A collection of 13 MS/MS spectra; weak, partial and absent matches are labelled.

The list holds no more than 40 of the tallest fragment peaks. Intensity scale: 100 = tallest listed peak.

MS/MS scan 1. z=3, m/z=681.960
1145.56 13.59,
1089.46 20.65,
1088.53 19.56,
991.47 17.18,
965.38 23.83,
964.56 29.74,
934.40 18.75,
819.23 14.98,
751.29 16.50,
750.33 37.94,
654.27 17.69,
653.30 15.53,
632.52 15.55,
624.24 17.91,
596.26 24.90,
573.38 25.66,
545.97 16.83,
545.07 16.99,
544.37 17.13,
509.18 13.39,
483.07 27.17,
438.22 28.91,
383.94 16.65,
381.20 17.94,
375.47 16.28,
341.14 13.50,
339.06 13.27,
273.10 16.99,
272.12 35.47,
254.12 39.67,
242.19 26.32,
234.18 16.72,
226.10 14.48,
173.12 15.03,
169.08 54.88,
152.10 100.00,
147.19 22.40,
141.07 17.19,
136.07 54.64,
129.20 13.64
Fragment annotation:
  147.19 y1 +K
  234.18 y2 +S
  381.20 y3 +F
  509.18 y4 +Q
  596.26 y5 +S
  653.30 y6 +G
  750.33 y7 +P
  1089.46 y10 +GDS(+79.97)
  272.12 b3 +ASL
  544.37 b6 +QSG
  934.40 y9-H3PO4
  991.47 y10-H3PO4
  1088.53 y11-H3PO4
  1145.56 y12-H3PO4
  573.38 y12-H3PO4^2
  141.07 b2-H2O
  254.12 b3-H2O
  654.27 b7-H2O
  545.07 y10^2 or y11-H3PO4^2
  751.29 y7 isotope
ID: ASLQSGQEGPGDS(+79.97)PGSQFSK
Confidence: 0.99
Modifications: phosphorylation on S13; Explained intensity: 44%; Neutral mass: 2042.858 Da

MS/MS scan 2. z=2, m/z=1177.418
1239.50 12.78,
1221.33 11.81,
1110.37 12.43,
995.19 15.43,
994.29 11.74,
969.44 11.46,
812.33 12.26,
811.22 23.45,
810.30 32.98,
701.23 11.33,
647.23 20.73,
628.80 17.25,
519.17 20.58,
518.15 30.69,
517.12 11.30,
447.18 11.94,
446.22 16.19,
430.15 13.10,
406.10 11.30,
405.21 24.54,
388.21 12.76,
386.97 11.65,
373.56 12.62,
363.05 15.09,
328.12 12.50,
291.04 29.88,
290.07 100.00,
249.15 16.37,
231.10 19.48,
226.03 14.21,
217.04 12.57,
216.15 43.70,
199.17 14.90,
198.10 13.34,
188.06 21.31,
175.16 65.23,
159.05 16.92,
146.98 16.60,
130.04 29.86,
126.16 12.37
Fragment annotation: no ion series assigned
ID: unassigned
Neutral mass: 2352.821 Da

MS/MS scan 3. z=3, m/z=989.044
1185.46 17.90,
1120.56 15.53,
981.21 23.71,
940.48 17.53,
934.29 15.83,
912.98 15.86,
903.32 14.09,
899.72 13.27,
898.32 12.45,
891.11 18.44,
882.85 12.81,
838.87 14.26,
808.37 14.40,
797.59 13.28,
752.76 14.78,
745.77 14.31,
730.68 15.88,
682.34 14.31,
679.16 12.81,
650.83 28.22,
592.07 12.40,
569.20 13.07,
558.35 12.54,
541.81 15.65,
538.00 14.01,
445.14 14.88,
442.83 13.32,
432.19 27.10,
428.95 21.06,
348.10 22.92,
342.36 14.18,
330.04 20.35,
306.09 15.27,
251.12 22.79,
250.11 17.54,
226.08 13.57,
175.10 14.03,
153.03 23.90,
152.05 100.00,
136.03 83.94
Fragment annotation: no ion series assigned
ID: unidentified
Neutral mass: 2964.110 Da

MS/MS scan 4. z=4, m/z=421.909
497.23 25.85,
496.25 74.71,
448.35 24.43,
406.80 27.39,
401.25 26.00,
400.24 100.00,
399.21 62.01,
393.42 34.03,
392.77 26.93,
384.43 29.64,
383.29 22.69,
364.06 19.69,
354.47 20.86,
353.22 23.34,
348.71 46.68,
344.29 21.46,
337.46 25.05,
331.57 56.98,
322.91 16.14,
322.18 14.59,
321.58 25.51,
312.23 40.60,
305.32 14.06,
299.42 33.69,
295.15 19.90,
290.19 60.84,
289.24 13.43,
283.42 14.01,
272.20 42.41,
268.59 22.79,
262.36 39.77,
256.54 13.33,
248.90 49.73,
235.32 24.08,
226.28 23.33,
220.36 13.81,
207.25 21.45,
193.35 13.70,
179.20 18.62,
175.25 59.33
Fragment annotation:
  175.25 y1 +R
  312.23 y2 +H
  399.21 y3 +S
  496.25 y4 +P
  272.20 b2 +RD
  400.24 b3 +K
  235.32 b4-H3PO4^2
  401.25 b3 isotope
  497.23 y4 isotope
ID: RDKS(+79.97)HS(+79.97)HT(+79.97)PSHR
Confidence: 0.98
Modifications: phosphorylation on S4, phosphorylation on S6 and phosphorylation on T8; Explained intensity: 36%; Neutral mass: 1683.607 Da

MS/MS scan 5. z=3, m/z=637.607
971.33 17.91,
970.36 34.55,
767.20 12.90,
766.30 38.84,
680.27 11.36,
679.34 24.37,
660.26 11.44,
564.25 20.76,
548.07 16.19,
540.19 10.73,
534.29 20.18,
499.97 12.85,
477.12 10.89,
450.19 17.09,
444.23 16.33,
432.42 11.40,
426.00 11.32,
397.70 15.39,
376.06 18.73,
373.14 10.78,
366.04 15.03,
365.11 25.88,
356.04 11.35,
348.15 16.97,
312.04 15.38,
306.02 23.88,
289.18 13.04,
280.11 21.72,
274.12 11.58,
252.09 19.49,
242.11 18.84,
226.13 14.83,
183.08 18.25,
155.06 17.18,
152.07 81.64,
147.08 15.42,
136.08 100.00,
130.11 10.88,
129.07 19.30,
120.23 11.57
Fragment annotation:
  147.08 y1 +K
  289.18 y3 +AA
  376.06 y4 +S
  477.12 y5 +T
  564.25 y6 +S
  679.34 y7 +D
  766.30 y8 +S
  970.36 y10 +GF
  534.29 y11^2 +P
  499.97 b9^2
  129.07 y1-H2O
  356.04 a3
  136.08 Y immonium
  680.27 y7 isotope
  767.20 y8 isotope
  971.33 y10 isotope
ID: ESS(+79.97)PLYSPGFSDSTSAAK
Confidence: 0.50
Close rivals: ESSPLYS(+79.97)PGFSDSTSAAK 0.35; ES(+79.97)SPLYSPGFSDSTSAAK 0.10
Positional isomers that this scan does not fully resolve.
Neutral mass: 1909.799 Da

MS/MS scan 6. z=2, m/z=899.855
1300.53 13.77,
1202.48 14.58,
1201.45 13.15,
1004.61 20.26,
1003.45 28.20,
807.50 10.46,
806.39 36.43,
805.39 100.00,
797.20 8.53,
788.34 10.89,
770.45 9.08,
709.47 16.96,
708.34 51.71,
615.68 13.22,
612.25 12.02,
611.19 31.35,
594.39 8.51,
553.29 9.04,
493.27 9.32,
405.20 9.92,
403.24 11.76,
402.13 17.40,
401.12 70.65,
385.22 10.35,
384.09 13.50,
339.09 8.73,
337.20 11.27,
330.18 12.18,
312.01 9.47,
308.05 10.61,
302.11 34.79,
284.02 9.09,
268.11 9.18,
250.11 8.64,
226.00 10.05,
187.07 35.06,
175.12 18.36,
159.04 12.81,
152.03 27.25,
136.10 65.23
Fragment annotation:
  175.12 y1 +R
  611.19 y5
  708.34 y6 +P
  805.39 y7 +P
  615.68 y10^2 +EES(+79.97)
  187.07 b2 +DA
  302.11 b3 +D
  788.34 y7-NH3
  1003.45 y9-H3PO4
  284.02 b3-H2O
  159.04 a2
  384.09 y3-NH3 or b4-NH3
  401.12 y3 or b4
  612.25 y5 isotope
  709.47 y6 isotope
  806.39 y7 isotope
  1004.61 y9-H3PO4 isotope
ID: DADVS(+79.97)EES(+79.97)PPPLPER at M+1
Confidence: 0.99
Modifications: phosphorylation on S5 and phosphorylation on S8; Explained intensity: 62%; Neutral mass: 1797.695 Da (M+1 peak)

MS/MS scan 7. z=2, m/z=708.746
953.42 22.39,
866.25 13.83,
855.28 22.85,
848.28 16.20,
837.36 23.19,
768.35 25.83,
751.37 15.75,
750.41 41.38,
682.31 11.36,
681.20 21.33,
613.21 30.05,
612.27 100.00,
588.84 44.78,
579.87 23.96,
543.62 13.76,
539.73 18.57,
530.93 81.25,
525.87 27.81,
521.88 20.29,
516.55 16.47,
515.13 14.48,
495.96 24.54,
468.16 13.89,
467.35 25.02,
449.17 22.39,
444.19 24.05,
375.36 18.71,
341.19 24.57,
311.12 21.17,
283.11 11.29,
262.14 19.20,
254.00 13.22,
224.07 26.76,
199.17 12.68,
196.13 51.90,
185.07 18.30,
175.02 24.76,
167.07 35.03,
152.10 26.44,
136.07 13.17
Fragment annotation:
  175.02 y1 +R
  262.14 y2 +S
  375.36 y3 +L
  444.19 y4-H3PO4
  515.13 y5-H3PO4
  612.27 y6-H3PO4
  866.25 y8-H3PO4
  953.42 y9-H3PO4
ID: TS(+79.97)PSSS(+79.97)PAS(+79.97)LSR
Confidence: 0.50
Close rivals: TS(+79.97)PSS(+79.97)SPAS(+79.97)LSR 0.15; T(+79.97)SPSSS(+79.97)PAS(+79.97)LSR 0.10; TS(+79.97)PS(+79.97)SSPAS(+79.97)LSR 0.05; another sequence or form 0.20
Positional isomers that this scan does not fully resolve.
Neutral mass: 1415.477 Da

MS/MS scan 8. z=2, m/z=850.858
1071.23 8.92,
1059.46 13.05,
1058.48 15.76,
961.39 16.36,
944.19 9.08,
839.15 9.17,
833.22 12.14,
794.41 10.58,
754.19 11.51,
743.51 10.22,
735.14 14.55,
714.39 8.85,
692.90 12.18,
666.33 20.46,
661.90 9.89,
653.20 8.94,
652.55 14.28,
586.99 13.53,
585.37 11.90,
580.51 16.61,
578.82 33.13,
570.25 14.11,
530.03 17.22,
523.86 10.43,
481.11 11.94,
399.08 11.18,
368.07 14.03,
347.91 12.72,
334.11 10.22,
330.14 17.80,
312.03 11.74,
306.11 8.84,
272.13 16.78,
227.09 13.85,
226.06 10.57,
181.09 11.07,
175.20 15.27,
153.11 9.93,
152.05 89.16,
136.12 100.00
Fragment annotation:
  175.20 y1 +R
  312.03 y2 +H
  399.08 y3 +S
  666.33 y6 +PVA
  833.22 y7 +S(+79.97)
  578.82 y10^2 +PPE
  794.41 y13^2 +S(+79.97)YT
  961.39 y9-H3PO4
  1058.48 y10-H3PO4
  580.51 y11-H3PO4^2
  661.90 y12-H3PO4^2
  530.03 y10-H3PO4^2 or y9^2
  136.12 Y immonium
ID: IS(+79.97)YTPPES(+79.97)PVASHR
Confidence: 0.90
Close rivals: ISYT(+79.97)PPES(+79.97)PVASHR 0.10
Positional isomers that this scan does not fully resolve.
Modifications: phosphorylation on S2 and phosphorylation on S8; Explained intensity: 42%; Neutral mass: 1699.701 Da

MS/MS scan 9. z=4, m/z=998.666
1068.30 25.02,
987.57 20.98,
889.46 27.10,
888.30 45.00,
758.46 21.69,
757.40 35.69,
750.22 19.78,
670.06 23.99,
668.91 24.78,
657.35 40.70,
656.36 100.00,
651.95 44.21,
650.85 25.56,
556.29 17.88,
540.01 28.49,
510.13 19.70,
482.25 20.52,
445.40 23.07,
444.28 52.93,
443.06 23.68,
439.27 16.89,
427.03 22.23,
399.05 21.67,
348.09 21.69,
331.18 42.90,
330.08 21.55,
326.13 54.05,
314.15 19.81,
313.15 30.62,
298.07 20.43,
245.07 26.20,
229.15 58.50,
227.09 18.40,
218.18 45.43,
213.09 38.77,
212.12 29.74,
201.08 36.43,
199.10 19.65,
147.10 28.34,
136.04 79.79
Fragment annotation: no ion series assigned
ID: no reliable match
Neutral mass: 3990.635 Da

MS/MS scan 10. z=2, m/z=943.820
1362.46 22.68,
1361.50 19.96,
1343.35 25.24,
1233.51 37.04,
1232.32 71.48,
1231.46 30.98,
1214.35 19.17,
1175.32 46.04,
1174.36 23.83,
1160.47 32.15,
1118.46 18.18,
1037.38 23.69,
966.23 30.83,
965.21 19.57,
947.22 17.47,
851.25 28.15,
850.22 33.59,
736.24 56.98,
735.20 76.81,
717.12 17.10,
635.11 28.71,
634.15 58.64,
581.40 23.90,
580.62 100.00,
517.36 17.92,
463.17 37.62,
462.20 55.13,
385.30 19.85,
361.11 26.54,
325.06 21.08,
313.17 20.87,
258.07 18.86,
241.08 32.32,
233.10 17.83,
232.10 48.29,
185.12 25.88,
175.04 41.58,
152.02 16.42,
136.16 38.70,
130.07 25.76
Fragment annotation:
  232.10 y2 +GR
  361.11 y3 +E
  462.20 y4 +T
  634.15 y6 +GD
  735.20 y7 +T
  850.22 y8 +D
  965.21 y9 +D
  1037.38 b9
  947.22 y9-H2O
  185.12 b2-H2O
  313.17 b3-H2O
  175.04 y1 or a2
  635.11 y6 isotope
ID: TTQEGS(+79.97)S(+79.97)ADDTGDTEGR
Confidence: 0.35
Close rivals: TT(+79.97)QEGSS(+79.97)ADDTGDTEGR 0.20; TT(+79.97)QEGS(+79.97)SADDTGDTEGR 0.15; T(+79.97)TQEGSS(+79.97)ADDTGDTEGR 0.10
Positional isomers that this scan does not fully resolve.
Neutral mass: 1885.625 Da

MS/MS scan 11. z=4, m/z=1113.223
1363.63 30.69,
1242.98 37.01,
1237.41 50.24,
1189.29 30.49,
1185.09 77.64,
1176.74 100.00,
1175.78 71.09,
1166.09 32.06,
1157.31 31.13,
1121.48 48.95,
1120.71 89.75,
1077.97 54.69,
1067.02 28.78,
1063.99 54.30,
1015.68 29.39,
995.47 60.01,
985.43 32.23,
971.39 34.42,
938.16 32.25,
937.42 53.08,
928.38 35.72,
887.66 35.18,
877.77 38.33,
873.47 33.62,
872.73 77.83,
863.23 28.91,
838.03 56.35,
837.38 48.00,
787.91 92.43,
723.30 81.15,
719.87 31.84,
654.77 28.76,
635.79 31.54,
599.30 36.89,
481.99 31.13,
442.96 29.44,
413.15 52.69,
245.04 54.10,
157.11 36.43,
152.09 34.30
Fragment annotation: no ion series assigned
ID: unknown
Neutral mass: 4448.863 Da

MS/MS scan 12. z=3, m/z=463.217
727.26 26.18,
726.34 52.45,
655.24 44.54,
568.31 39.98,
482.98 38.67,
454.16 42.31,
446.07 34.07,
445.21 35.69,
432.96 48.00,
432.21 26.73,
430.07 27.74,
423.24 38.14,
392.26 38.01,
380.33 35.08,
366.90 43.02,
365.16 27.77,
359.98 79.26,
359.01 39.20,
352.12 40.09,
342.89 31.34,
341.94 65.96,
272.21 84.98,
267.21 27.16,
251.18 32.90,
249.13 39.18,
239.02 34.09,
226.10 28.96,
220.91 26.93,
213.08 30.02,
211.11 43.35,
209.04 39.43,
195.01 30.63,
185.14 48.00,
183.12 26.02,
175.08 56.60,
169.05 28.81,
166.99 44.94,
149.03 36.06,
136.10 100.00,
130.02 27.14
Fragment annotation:
  175.08 y1 +R
  272.21 y2 +P
  213.08 b2 +DP
  568.31 y5-H3PO4
  432.21 y8-H3PO4^2
  185.14 a2
ID: DPLTHASNS(+79.97)LPR
Confidence: 0.80
Close rivals: DPLTHAS(+79.97)NSLPR 0.15
Positional isomers that this scan does not fully resolve.
Neutral mass: 1386.629 Da

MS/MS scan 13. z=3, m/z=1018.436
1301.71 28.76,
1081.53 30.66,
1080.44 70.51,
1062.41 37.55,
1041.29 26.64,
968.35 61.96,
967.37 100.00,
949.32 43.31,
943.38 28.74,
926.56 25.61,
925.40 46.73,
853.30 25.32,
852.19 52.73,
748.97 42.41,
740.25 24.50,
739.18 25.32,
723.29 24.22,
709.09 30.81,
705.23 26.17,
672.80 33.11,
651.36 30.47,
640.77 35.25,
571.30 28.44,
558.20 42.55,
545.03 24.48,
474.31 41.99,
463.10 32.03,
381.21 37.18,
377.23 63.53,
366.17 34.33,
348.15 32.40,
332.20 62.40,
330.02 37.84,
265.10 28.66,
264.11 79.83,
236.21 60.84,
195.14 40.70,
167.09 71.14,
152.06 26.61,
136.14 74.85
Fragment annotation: no ion series assigned
ID: no confident match
Neutral mass: 3052.286 Da

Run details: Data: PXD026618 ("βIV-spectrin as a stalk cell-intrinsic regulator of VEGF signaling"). The sample derives from Mus musculus. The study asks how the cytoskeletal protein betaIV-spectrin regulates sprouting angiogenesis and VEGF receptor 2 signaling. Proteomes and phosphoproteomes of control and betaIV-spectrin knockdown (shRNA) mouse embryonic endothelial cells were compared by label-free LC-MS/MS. Cell lysates in-gel digested with trypsin or in-solution digested with sequential TiO2/Fe-NTA phosphopeptide enrichment (n=3 per group); nanoLC-ESI-MS/MS positive mode on Orbitrap Fusion Lumos; Mascot/Scaffold search, Progenesis label-free quantification. The measurements were made on Orbitrap Fusion Lumos. Fragment tolerance: 0.5 m/z.